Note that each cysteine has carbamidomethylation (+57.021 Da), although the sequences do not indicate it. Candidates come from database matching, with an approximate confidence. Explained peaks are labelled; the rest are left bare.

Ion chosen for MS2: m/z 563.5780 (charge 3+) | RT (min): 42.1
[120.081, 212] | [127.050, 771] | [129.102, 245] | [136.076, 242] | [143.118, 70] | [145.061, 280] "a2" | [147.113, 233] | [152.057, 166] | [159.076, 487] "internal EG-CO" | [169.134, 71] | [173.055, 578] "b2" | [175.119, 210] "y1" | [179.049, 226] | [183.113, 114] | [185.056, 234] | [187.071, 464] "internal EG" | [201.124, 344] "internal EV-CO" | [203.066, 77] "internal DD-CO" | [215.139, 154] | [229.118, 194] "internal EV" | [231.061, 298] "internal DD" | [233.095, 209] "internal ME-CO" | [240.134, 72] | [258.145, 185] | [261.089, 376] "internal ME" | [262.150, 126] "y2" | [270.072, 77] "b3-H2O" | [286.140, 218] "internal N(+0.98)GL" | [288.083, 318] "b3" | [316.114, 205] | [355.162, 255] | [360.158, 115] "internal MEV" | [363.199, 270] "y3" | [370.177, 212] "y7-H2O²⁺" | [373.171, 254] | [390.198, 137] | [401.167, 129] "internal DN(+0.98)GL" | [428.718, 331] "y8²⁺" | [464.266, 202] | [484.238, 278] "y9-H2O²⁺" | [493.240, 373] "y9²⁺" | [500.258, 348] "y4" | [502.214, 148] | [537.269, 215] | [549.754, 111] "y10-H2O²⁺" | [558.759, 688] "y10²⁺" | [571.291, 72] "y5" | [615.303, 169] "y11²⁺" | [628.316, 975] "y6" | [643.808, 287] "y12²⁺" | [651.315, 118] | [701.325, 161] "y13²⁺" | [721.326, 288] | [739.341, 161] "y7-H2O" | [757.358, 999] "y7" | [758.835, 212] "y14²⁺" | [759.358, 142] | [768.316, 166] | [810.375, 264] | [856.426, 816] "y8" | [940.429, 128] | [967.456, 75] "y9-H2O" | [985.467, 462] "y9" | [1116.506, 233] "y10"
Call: GDDN(+0.98)GLMEVEGAHTSR [99%]
Modifications: deamidation on N4
Molecular formula: C66H105N21O29S
Error: +0.8 ppm
Matched intensity: 68%
Source protein: Protein virilizer homolog (VIRMA, Q69YN4)
Precursor neutral mass: 1687.712 Da

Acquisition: Biological source: Homo sapiens. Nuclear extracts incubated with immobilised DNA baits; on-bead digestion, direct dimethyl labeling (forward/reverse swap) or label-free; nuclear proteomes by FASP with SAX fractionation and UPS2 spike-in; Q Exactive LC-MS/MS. The sample: material: peripheral blood mononuclear cell nuclear extract; treatment: none (nuclear proteome); extract: nuclear extract, FASP digest; method: label-free, SAX fractionation; fraction: SAX pH 3. Method used for fragmentation: HCD.